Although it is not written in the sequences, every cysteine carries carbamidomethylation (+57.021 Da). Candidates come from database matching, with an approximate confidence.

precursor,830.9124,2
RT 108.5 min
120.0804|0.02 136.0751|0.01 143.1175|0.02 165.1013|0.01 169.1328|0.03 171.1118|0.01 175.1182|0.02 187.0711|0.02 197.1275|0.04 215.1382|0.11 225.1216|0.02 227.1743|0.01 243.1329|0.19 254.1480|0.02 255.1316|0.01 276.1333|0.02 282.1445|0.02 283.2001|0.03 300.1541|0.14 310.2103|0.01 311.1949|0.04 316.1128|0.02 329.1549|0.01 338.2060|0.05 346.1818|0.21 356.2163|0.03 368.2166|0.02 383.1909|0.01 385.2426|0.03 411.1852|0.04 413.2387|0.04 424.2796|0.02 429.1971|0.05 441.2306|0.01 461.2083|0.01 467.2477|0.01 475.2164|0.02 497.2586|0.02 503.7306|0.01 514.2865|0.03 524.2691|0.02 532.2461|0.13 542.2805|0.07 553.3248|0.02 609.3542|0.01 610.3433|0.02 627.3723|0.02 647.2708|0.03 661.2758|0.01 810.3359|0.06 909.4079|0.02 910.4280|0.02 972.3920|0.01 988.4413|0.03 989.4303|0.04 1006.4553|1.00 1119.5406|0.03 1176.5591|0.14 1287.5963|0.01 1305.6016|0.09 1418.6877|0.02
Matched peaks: Imm-Y 136.0751, int(GI-28) 143.1175, int(PV-28) 169.1328, int(GI) 171.1118, y1 175.1182, int(EG) 187.0711, int(PV) 197.1275, a2 215.1382, b2-18 225.1216, int(LL) 227.1743, b2 243.1329, int(LEG-18) 282.1445, int(LEG) 300.1541, int(IPV) 310.2103, y3-17 329.1549, b3-18 338.2060, y3 346.1818, b3 356.2163, int(LLEG) 413.2387, y4 461.2083, b4-18 467.2477, int(PVYD) 475.2164, y9(2+) 503.7306, a5 514.2865, b5-18 524.2691, y5 532.2461, b5 542.2805, y6 647.2708, int(PVYDAD) 661.2758, y7 810.3359, y8 909.4079, y9-18 988.4413, y9-17 989.4303, y9 1006.4553, y10 1119.5406, y11 1176.5591, y12-18 1287.5963, y12 1305.6016, y13 1418.6877
Interpretation: ELLEGIPVYDADGNR [very strong]
Modifications: none | Calculated mass: 1659.8104 Da | Precursor error: -0.1 ppm | Intensity explained: 86% | Bonds covered: 12 of 14 | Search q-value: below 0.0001 | Protein match: Sidoreflexin (MEDL_59934, A0A8S3UQR7)

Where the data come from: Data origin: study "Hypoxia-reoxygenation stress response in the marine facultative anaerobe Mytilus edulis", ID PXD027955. Organism of origin: Mytilus edulis. Sample details: material: digestive gland mitochondria; extract: phosphoprotein enrichment; treatment: hypoxia-reoxygenation (10 min anoxia, 15 min reoxygenation). Proteolysis: trypsin. MS used: Q Exactive.